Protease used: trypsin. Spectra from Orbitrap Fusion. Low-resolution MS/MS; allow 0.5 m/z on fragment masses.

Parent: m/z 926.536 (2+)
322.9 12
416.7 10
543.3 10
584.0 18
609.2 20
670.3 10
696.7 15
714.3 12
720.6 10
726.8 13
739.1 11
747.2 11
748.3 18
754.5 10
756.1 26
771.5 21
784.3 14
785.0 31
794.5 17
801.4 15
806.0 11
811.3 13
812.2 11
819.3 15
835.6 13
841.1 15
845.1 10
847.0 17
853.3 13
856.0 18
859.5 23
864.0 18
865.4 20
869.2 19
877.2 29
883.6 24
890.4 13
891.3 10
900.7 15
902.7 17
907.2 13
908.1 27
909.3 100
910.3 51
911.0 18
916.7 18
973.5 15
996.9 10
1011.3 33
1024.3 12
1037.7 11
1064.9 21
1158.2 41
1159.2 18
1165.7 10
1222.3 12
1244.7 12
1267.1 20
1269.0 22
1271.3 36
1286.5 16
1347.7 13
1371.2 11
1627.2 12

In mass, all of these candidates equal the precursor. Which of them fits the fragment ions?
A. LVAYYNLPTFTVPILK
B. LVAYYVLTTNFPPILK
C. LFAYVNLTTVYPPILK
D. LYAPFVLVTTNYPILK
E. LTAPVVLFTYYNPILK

E, peptide LTAPVVLFTYYNPILK.

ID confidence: high, 99%
What each peak is:
1158.2,y9
1271.3,y10
1011.3,y8
1159.2,y9+i
584.0,y5
819.3,y14²⁺
841.1,b8
747.2,y6